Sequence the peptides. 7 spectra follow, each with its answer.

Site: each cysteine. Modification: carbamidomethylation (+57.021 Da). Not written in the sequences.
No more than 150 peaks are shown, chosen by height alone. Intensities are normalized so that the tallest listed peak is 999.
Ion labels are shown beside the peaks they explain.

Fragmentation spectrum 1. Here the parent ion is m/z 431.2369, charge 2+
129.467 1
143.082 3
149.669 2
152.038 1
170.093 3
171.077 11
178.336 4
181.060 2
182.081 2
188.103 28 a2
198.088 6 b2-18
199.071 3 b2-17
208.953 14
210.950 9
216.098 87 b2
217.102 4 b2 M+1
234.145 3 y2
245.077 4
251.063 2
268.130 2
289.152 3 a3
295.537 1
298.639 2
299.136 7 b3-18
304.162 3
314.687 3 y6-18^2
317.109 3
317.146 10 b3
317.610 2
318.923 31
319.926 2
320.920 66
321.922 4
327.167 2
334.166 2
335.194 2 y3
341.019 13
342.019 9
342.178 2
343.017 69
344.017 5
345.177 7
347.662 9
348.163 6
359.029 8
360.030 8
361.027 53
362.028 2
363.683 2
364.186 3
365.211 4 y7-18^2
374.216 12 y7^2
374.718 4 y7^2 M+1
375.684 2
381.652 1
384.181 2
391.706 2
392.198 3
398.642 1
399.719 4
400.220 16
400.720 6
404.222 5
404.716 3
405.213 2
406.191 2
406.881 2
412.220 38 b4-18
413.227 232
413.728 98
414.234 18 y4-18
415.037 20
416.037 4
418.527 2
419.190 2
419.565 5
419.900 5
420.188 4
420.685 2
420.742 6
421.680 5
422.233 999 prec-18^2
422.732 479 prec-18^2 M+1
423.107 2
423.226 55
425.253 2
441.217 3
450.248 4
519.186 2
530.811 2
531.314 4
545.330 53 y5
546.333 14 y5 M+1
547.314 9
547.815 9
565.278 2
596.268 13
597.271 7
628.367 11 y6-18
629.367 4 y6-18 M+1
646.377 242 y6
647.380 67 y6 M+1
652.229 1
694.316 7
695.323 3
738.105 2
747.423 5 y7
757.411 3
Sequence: NTTIPTSK (90%)
Chemical formula: C36H64N10O14; Neutral mass: 860.459 Da

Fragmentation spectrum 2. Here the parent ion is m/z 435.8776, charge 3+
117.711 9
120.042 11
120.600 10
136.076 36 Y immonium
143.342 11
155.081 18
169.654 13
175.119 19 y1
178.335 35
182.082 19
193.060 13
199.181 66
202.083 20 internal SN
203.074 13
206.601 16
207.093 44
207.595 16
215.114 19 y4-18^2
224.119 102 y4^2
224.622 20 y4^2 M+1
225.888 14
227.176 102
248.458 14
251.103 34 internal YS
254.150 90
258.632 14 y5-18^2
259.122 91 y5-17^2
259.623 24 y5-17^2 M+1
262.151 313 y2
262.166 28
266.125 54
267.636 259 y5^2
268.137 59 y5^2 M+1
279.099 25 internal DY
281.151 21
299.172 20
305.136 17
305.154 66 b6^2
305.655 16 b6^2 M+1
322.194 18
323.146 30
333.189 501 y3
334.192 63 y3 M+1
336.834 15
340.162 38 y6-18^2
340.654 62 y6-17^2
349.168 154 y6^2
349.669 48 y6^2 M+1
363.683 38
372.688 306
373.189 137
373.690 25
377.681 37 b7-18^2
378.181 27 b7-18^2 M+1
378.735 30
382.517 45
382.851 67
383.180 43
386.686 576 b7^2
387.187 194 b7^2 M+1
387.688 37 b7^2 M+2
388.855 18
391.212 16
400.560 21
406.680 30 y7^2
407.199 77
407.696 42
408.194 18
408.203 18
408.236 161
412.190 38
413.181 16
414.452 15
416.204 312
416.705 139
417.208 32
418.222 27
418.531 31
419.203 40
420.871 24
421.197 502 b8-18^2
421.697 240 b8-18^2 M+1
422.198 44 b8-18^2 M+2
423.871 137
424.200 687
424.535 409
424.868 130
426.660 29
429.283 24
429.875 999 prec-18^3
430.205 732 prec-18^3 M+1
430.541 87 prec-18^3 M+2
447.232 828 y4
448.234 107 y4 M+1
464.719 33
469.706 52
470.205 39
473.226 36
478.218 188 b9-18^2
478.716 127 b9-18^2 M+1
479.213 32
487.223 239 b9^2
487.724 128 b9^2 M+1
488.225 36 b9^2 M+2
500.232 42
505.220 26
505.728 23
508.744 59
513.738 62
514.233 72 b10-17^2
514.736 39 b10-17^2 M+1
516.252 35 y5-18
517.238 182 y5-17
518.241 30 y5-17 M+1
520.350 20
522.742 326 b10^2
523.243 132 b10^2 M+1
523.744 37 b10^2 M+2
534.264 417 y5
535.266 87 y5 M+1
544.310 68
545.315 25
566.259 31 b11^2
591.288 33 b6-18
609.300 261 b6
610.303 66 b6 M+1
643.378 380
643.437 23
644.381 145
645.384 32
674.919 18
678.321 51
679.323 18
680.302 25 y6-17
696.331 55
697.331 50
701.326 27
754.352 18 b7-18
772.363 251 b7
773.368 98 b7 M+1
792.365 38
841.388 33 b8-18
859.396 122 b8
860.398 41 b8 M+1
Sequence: AAHITDYSNASR (99%)
Chemical formula: C54H84N18O20; Protein: Glycerol kinase (glpK, P63741); Neutral mass: 1304.611 Da

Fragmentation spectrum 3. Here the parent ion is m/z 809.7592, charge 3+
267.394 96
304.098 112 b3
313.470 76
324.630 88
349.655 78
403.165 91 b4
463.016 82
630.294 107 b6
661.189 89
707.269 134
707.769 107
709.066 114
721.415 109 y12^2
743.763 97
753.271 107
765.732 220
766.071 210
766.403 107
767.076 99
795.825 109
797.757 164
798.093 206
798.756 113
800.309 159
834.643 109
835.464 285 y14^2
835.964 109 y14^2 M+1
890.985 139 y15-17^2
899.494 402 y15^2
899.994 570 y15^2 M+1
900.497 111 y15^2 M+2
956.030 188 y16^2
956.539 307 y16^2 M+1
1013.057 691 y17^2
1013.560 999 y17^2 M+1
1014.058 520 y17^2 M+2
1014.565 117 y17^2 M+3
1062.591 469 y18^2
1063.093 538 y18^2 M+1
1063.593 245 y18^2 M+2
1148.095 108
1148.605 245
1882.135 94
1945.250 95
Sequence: DGMVNLQDIVEDIVIIEKPMR (90%)
Chemical formula: C105H179N27O34S2; Protein: DNA-binding protein (ylbN, W8TZV9); Neutral mass: 2426.256 Da

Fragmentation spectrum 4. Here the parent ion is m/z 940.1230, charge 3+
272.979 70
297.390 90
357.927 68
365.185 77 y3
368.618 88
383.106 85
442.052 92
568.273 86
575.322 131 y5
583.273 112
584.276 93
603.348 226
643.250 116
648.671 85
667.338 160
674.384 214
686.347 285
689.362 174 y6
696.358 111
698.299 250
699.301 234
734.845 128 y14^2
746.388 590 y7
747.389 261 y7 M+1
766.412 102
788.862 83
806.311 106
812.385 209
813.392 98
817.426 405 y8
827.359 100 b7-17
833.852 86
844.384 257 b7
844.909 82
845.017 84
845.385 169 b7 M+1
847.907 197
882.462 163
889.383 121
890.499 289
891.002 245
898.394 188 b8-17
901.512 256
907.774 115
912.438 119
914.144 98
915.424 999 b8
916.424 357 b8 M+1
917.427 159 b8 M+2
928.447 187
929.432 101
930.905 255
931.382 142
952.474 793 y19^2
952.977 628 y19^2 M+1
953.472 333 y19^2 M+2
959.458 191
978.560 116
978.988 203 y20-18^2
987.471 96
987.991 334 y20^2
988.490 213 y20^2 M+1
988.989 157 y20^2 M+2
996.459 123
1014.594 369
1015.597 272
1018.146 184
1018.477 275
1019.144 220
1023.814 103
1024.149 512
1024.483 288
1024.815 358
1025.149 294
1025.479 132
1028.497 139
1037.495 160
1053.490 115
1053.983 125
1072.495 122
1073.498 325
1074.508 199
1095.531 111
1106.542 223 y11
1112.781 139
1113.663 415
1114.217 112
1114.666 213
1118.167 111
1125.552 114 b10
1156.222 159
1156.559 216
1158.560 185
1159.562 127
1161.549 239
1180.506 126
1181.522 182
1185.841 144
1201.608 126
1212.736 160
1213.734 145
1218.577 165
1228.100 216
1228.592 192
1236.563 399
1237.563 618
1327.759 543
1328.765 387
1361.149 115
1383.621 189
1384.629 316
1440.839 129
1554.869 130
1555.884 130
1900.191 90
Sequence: QDIMEQVAPLGPAYQAGTMAGNPLSMK (90%)
Chemical formula: C121H196N32O39S3; Protein: Glutamate-1-semialdehyde 2,1-aminomutase 2 (hemL2, Q99T15); Neutral mass: 2817.347 Da

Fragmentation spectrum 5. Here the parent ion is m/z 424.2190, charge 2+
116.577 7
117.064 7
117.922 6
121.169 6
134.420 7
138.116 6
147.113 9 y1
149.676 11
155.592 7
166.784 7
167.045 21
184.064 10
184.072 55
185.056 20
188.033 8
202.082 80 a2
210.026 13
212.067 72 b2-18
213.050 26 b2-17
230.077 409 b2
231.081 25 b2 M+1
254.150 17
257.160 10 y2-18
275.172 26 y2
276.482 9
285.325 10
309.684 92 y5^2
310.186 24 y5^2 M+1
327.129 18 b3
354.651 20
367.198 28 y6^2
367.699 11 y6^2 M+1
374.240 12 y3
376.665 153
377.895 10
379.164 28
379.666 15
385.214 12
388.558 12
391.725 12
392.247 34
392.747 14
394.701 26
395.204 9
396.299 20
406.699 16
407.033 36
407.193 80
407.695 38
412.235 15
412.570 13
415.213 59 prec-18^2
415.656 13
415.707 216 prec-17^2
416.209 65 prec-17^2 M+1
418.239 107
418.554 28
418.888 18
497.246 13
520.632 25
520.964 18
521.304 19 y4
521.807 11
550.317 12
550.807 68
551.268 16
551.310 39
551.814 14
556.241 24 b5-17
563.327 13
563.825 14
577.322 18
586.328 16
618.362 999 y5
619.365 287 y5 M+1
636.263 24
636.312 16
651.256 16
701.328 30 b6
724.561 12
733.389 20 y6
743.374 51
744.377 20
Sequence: NDPFVQK (99%)
Chemical formula: C38H58N10O12; Protein: Putative dipeptidase SAV1751 (SAV1751, Q7A2R1); Neutral mass: 846.423 Da

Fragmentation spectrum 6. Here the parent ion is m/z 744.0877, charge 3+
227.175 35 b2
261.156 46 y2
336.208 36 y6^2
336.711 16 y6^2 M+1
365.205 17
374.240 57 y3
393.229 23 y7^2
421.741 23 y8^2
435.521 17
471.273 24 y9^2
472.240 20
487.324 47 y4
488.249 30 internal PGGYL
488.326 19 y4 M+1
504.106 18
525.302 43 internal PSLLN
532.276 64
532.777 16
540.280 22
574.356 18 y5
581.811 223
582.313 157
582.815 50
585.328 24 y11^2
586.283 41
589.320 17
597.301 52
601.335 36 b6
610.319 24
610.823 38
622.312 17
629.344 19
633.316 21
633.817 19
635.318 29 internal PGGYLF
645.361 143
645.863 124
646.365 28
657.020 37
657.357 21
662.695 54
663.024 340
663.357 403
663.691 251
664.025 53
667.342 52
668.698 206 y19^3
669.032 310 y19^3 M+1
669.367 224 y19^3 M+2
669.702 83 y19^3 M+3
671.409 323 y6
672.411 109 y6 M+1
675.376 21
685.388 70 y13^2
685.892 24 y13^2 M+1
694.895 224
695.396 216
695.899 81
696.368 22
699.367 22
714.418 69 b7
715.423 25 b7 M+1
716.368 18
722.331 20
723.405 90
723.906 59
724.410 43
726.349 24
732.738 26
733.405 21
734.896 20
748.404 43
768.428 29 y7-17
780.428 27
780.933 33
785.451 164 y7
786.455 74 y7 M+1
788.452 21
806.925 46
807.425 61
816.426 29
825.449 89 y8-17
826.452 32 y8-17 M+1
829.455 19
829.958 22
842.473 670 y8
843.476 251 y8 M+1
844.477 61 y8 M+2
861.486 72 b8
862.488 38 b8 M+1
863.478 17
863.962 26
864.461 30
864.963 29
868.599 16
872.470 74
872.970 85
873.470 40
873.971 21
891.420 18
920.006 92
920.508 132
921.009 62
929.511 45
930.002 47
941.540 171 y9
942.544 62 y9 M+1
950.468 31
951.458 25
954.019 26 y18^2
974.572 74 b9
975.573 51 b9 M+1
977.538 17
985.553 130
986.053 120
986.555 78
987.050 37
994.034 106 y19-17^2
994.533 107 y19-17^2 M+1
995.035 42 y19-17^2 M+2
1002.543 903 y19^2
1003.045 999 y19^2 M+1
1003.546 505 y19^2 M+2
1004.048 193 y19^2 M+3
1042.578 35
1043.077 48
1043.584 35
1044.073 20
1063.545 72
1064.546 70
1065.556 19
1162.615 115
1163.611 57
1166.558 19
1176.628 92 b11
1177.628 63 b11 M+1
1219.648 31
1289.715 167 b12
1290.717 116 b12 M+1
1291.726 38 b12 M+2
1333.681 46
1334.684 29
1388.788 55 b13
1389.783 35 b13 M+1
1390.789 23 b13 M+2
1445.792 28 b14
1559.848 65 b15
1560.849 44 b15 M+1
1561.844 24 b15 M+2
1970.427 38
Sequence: LLPGGYLFLSDLVGNPSLLNK (99%)
Chemical formula: C105H168N24O29; Neutral mass: 2229.241 Da

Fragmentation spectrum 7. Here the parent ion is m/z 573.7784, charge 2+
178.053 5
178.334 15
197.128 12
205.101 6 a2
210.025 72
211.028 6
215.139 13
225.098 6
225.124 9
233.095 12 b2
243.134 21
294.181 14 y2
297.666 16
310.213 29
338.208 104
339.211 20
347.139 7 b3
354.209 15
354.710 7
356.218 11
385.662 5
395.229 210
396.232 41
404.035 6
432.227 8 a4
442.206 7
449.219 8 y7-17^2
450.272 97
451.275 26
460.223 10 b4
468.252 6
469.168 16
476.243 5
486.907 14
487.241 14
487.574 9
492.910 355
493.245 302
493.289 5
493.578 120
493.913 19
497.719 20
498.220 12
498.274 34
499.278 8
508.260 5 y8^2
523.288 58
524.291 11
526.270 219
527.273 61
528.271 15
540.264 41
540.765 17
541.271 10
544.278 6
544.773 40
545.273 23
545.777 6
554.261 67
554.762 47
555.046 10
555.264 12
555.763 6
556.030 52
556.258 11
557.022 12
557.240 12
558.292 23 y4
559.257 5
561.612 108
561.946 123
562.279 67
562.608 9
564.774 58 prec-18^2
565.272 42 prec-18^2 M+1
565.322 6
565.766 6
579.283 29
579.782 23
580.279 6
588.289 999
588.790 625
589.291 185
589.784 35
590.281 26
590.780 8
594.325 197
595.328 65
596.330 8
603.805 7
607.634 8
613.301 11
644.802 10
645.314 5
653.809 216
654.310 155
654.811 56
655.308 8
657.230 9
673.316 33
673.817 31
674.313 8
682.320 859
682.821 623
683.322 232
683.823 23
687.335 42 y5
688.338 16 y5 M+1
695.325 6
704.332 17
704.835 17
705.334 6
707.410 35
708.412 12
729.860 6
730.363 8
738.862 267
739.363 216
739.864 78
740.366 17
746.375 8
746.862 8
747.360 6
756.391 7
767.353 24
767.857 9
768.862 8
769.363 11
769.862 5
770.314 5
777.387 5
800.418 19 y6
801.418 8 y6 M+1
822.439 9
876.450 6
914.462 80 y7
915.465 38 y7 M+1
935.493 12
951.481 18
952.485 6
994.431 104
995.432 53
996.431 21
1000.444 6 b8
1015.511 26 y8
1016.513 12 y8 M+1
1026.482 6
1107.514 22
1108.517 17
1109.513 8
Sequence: MTNLETYFK (90%)
Chemical formula: C52H79N11O16S; Neutral mass: 1145.542 Da

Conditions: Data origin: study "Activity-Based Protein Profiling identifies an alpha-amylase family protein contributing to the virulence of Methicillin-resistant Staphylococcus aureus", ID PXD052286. organism=Staphylococcus aureus. Activity-based protein profiling was used to find active retaining glycosidases in methicillin-resistant Staphylococcus aureus as possible drug targets. Live USA300 JE2 cells were labelled with a cocktail of three biotinylated glycosidase probes or with DMSO vehicle, in three biological replicates, and the probe-bound proteins were enriched on streptavidin and identified by LC-MS/MS. Candidate enzymes were then tested by CRISPRi silencing for growth, biofilm formation and virulence. Experimental condition: strain: USA300 JE2; material: cells; medium: tryptic soy agar with 100 mM MgCl2; time: 24 h growth; extract: streptavidin enrichment of probe-labelled proteins. Protease for the digest: trypsin. Instrument: LTQ Orbitrap; fragmentation: CID.